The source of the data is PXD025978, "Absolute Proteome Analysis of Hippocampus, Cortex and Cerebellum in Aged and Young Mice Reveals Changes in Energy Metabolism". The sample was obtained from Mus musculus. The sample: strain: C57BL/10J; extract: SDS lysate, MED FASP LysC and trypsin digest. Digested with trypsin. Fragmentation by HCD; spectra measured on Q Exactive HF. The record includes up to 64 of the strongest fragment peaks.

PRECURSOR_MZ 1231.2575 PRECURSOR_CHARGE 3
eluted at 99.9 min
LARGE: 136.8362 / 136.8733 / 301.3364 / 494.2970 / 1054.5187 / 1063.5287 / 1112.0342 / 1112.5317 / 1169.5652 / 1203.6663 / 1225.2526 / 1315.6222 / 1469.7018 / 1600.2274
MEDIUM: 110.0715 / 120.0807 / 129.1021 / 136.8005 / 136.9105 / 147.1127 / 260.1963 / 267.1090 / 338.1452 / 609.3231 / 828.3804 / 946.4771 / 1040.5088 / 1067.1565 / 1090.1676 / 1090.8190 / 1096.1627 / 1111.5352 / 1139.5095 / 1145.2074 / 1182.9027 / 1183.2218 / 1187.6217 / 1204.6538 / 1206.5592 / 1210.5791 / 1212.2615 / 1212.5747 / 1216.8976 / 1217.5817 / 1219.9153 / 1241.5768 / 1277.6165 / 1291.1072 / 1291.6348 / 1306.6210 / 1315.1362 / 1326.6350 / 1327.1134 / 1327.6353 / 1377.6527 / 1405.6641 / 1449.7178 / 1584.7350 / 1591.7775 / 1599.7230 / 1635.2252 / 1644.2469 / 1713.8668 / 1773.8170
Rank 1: ADRAGVLAGHDNRVSCLGVTDDGMAVATGSWDSFLK
Certainty: fairly high, 90%
Modifications: none | Calculated mass: 3690.7519 Da | Backbone bonds with an ion: 12 of 35 | Protein: Guanine nucleotide-binding protein G(I)/G(S)/G(T) subunit beta-1 (Gnb1, P62874) | Residues: 302-337 | Organism: Mus musculus | Neutral mass: 3690.751 Da | Order not fixed by the main ion series: A1-D11, N12-V19, T20-D21, G23-A25, T28-G29, S30-W31, S33-F34
Assignments:
1112.5317: b22²⁺ iso1
1112.0342: b22²⁺
1063.5287: b11
1054.5187: b21²⁺
494.2970: y4
1600.2274: b32²⁺ iso1
1225.2526: precursor-H2O³⁺
1469.7018: y14
1315.1362: y25²⁺
1291.1072: b26²⁺
1111.5352: y10
1599.7230: b32²⁺
147.1127: y1
260.1963: y2
110.0715: H immonium
120.0807: F immonium
1584.7350: y15
129.1021: y1-H2O
1241.5768: b25²⁺
1306.6210: y25-NH3²⁺
609.3231: y5
946.4771: b19²⁺
1040.5088: y9
1326.6350: b27²⁺
1405.6641: b29²⁺